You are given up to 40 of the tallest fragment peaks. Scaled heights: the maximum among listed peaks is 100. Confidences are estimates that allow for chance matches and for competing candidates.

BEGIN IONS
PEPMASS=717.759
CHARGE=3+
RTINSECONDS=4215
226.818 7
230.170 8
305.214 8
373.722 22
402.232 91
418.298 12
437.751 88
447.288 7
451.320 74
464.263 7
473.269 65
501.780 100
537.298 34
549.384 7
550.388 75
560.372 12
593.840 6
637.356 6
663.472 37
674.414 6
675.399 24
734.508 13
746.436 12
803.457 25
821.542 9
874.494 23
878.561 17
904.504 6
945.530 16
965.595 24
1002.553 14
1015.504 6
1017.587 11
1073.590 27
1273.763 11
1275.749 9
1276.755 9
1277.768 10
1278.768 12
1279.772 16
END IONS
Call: (tmtpro)-AAIDAGAAGAISGSAIVK(tmtpro) [0.99]
Modifications: a TMTpro tag on the N-terminus and a TMTpro tag on K18 | Matched intensity: 47% | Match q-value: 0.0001 | Observed mass: 2150.255 Da
Peak assignments:
305.214: whole tag
447.288: b2
451.320: y1
550.388: y2
560.372: b3
663.472: y3
675.399: b4
734.508: y4
746.436: b5
803.457: b6
821.542: y5
874.494: b7
878.561: y6
945.530: b8
965.595: y7
1002.553: b9
1073.590: b10
1277.768: y11
1278.768: y11 iso1
1279.772: y11 iso2

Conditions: Proteins were proteolysed with trypsin. The spectra were recorded on Orbitrap Fusion Lumos.